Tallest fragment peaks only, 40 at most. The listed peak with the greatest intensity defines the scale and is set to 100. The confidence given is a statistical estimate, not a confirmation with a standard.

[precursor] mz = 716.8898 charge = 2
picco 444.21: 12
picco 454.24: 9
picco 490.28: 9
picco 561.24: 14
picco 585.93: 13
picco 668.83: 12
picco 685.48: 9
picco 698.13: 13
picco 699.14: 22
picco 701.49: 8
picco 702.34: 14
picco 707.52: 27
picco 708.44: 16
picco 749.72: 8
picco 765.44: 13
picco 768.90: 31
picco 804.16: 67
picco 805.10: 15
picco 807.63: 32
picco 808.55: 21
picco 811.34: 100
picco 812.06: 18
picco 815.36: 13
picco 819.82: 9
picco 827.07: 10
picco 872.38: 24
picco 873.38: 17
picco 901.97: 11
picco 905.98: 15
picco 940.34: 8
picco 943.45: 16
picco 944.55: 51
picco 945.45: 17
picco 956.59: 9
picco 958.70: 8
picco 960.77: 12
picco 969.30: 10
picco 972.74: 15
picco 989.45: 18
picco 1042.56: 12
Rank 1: YVQVAGLEEPLSK - 0.99
Elemental formula: C65H105N15O21
Precursor mass error: +2.9 ppm
Intensity explained: 22%
Source protein: Folylpolyglutamate synthase (KP509_34G057900, A0A8T2QLS6)
Protein positions: 38-50
Annotation:
* 444.21 = y4
* 490.28 = b4
* 561.24 = b5
* 585.93 = y11²⁺
* 702.34 = y6
* 815.36 = y7
* 872.38 = y8
* 873.38 = y8 iso1
* 943.45 = y9
* 989.45 = b9
* 1042.56 = y10

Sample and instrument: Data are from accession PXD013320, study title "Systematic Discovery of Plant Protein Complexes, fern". The material is from Ceratopteris richardii. Sample conditions: run type: fraction series; material: frond extract; extract: native extract, size exclusion chromatography. Protease used: trypsin. Spectrometer: Orbitrap Fusion. Fragment m/z values are accurate only to about 0.5.